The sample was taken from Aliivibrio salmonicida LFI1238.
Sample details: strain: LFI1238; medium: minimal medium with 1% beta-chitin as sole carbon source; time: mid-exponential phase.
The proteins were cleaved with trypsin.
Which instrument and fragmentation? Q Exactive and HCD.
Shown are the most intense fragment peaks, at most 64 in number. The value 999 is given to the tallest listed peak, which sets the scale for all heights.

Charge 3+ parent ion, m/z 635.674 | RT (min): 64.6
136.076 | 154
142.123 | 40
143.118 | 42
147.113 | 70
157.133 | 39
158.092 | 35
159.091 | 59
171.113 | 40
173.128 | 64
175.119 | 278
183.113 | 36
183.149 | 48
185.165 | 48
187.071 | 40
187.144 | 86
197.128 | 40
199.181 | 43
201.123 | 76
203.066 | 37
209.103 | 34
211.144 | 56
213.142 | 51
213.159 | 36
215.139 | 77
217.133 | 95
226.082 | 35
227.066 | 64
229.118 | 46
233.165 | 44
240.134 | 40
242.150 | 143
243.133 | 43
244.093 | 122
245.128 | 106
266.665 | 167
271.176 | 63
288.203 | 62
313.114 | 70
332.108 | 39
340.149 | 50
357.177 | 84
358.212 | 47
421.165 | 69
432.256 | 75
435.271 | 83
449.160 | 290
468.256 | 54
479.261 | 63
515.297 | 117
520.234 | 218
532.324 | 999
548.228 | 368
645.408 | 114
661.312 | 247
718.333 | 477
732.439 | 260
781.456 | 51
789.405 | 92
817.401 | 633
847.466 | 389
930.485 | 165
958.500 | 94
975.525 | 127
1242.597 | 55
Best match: C(+39.99)APHVIGVLQDSLPFLR
Certainty: 70%
Measured neutral mass: 1904.000 Da
Interpreted peaks: y(1) = 175.12; y(2) = 288.20; y(3) = 435.27; y(4) = 532.32; y(4)^2 = 266.67; y(5) = 645.41; y(6) = 732.44; y(7) = 847.47; y(8) = 975.53; b(4) = 449.16; b(5) = 548.23; b(6) = 661.31; b(7) = 718.33; b(8) = 817.40; b(9) = 930.49; y(1)-17 = 158.09; y(2)-17 = 271.18; y(4)-17 = 515.30; y(6)-17^2 = 358.21; y(8)-17 = 958.50; y(8)-18^2 = 479.26; b(12)-18 = 1242.60; a(4) = 421.17; a(5) = 520.23; a(8) = 789.41; int IG-28 = 143.12; int IG = 171.11; int SL-28 = 173.13; int SL-18 = 183.11; int LP-28 = 183.15; int VI-28 = 185.17; int SL = 201.12; int DS = 203.07; int LP = 211.14; int VI = 213.16; int PF-28 = 217.13; int LQ = 242.15; int QD = 244.09; int PF = 245.13; int LQD = 357.18